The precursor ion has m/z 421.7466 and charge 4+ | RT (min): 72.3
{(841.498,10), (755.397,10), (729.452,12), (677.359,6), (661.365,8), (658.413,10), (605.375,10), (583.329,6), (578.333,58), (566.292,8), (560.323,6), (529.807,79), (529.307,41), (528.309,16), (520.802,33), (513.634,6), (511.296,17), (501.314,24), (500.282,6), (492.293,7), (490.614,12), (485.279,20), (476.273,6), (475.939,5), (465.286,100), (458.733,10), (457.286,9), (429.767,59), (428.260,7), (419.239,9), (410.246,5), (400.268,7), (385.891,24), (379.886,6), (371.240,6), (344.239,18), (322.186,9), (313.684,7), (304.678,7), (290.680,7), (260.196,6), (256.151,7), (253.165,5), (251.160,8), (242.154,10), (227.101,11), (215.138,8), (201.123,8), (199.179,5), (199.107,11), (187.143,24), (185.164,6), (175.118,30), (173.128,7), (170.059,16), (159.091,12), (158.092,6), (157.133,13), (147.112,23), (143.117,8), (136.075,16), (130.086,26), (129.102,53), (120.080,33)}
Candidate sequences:
- TLRGTPEAPRLAVFR (0.99)
Modifications: none
Monoisotopic mass: 1682.9580 Da
Mass error: -0.4 ppm
Bonds covered: 12 of 14
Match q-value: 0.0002
Order taken from the database: P9-R10, A12-V13
Peak annotations: 120.080: immonium F | 158.092: y1-NH3 | 175.118: y1 | 187.143: a2 | 199.107: internal TP | 215.138: b2 | 227.101: internal PE | 256.151: b5-H2O²⁺ | 304.678: b6-H2O²⁺ | 313.684: b6²⁺ | 322.186: y2 | 371.240: b3 | 385.891: y10³⁺ | 400.268: a4 | 410.246: b4-H2O | 428.260: b4 | 429.767: y7²⁺ | 465.286: y8²⁺ | 490.614: y13³⁺ | 492.293: y4 | 501.314: a5 | 511.296: b5-H2O | 520.802: y9-H2O²⁺ | 528.309: y14³⁺ | 529.307: b5 | 529.807: y9²⁺ | 578.333: y10²⁺ | 605.375: y5 | 755.397: b7 | 841.498: y7-NH3

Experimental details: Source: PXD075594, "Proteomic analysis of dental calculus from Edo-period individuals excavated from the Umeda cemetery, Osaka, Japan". Conditions of this sample: organism: Homo sapiens; material: dental calculus (archaeological). Protease used: trypsin. The fragmentation method was HCD, and the measurements were made on Q Exactive Plus.